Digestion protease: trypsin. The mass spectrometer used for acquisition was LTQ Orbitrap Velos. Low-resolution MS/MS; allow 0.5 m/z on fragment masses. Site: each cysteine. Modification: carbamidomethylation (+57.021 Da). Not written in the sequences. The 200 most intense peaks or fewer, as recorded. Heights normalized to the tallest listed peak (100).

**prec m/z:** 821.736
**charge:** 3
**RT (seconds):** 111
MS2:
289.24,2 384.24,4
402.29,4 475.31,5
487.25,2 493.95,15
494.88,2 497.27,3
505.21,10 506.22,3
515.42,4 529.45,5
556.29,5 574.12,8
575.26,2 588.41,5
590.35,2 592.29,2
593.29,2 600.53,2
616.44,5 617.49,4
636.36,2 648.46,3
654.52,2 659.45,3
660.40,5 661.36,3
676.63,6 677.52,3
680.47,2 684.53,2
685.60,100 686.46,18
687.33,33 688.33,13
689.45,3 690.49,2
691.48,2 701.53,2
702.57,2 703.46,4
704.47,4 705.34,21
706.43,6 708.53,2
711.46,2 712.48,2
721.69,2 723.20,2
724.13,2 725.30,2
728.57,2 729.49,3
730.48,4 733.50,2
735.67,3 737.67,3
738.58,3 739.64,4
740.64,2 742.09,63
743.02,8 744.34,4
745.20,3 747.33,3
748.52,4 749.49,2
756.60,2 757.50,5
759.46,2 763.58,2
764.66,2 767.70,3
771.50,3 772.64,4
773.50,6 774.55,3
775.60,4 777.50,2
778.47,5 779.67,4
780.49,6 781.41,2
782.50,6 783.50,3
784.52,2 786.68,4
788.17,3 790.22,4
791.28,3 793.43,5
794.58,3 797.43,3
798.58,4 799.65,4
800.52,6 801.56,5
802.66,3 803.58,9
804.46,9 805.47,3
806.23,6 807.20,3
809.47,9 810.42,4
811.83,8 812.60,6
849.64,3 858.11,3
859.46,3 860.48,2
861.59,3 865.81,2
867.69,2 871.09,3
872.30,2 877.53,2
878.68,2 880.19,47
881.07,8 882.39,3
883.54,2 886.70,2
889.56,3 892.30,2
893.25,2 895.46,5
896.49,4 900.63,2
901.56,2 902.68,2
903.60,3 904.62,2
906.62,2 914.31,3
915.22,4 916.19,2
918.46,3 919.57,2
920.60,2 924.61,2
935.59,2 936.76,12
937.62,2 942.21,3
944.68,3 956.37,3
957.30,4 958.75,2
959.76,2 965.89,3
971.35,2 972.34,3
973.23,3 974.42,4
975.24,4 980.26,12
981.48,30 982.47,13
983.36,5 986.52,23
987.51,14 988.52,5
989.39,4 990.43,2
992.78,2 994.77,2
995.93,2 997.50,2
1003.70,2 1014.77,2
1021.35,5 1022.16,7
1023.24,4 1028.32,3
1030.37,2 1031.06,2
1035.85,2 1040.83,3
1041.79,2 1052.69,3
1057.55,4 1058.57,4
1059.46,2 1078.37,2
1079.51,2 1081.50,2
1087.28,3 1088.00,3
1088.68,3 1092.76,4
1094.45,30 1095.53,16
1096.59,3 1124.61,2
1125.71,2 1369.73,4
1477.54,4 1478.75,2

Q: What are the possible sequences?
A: {"[Gln->pyro-Glu]-QEYTSLLYIPSQAPWDLWNR": "near certain, 99%"}

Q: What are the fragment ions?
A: y2 = 289.24 | y3 = 475.31 | y7++ = 493.95 | b4 = 505.21 | b4 iso1 = 506.22 | y4 = 588.41 | b5 = 592.29 | y11++ = 685.60 | b6-H2O = 687.33 | y5 = 703.46 | b6 = 705.34 | b6 iso1 = 706.43 | y12++ = 742.09 | y14++ = 880.19 | y15++ = 936.76 | y16++ = 980.26 | b8 = 981.48 | b8 iso1 = 982.47 | y7 = 986.52 | y7 iso1 = 987.51 | y8 = 1057.55 | b9 = 1094.45 | b9 iso1 = 1095.53 | y11 = 1369.73

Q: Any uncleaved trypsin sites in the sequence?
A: The peptide contains none.

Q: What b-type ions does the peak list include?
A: b4, b5, b6, b8 and b9.

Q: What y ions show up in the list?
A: y2, y3, y4, y5, y7, y8, y11, y12, y14, y15 and y16.

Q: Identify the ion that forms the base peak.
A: It is y11++ at m/z 685.60: the last 11 residues (PSQAPWDLWNR), charge 2+.